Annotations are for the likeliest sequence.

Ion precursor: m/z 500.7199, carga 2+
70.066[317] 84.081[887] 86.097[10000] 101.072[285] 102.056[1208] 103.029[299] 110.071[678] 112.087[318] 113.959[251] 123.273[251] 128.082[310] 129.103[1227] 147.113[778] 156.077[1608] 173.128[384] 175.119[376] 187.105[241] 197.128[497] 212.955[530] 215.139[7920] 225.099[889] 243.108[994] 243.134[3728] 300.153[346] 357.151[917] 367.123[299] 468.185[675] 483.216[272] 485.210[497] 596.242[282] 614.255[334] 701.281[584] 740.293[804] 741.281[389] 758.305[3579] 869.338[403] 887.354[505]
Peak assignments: 86.10 (immonium L/I), 101.07 (immonium Q), 102.06 (immonium E), 110.07 (immonium H), 156.08 (y1), 215.14 (a2), 225.10 (y2-H2O), 243.11 (y2), 243.13 (b2), 300.15 (b3), 357.15 (y3), 468.19 (y4-NH3), 485.21 (y4), 596.24 (y5-H2O), 614.26 (y5), 701.28 (y6), 740.29 (y7-H2O), 741.28 (y7-NH3), 758.31 (y7), 869.34 (y8-H2O), 887.35 (y8)
Hits:
1. LEGSEQNSH | 0.99
Mods: none; Calculated mass: 999.4258 Da; Precursor mass error: -0.5 ppm; Share of listed intensity explained: 84%; Source protein: Na(+)/H(+) exchange regulatory cofactor NHE-RF3 (PDZK1, Q3T0X8); Location: 488-496; Neutral mass: 999.425 Da

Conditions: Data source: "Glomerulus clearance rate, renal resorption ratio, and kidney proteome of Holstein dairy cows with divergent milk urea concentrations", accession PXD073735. Sampled organism(s): Bos taurus. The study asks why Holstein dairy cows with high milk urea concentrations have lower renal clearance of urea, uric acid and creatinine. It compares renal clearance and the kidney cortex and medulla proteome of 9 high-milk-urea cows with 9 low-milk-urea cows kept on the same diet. Experimental condition: strain: German Holstein; material: kidney cortex and medulla; medium: total mixed ration, 15% crude protein. The proteins had been digested by trypsin. The peptides were measured on Q Exactive HF.